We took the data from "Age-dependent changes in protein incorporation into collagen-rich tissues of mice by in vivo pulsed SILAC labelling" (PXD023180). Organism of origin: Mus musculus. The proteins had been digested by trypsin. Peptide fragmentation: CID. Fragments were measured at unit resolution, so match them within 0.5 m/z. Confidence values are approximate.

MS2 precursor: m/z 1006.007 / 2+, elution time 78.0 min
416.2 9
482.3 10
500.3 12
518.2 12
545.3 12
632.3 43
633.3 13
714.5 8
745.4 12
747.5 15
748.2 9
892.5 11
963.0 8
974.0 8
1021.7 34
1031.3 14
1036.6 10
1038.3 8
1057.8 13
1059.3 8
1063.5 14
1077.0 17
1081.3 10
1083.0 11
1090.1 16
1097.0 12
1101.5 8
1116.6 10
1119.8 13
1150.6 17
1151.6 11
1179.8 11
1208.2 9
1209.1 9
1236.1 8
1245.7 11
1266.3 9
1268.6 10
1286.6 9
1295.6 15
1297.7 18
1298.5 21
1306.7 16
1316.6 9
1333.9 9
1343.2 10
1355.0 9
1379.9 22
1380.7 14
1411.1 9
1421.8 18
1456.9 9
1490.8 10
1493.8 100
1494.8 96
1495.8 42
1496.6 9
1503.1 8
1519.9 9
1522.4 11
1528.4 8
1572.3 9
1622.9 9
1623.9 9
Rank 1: TSSLEPVFEEFISQ[Deamidated]LQR 80%; else TSSLEPVFEEFISQLQ[Deamidated]R 15%
The peaks do not settle the modification site.
Organism: Mus musculus
Observed mass: 2009.999 Da
Fragment matches (best match):
416.2: y3+
545.3: y4+
632.3: y5+
745.4: y6+
892.5: y7+
1021.7: y8+
1150.6: y9+
1297.7: y10+
1493.8: y12+
747.5: y12++
1622.9: y13+
518.2: b5+
714.5: b7+
500.3: b5-H2O+
1101.5: b10-H2O+
633.3: y5+ M+1
1151.6: y9+ M+1
1494.8: y12+ M+1
1623.9: y13+ M+1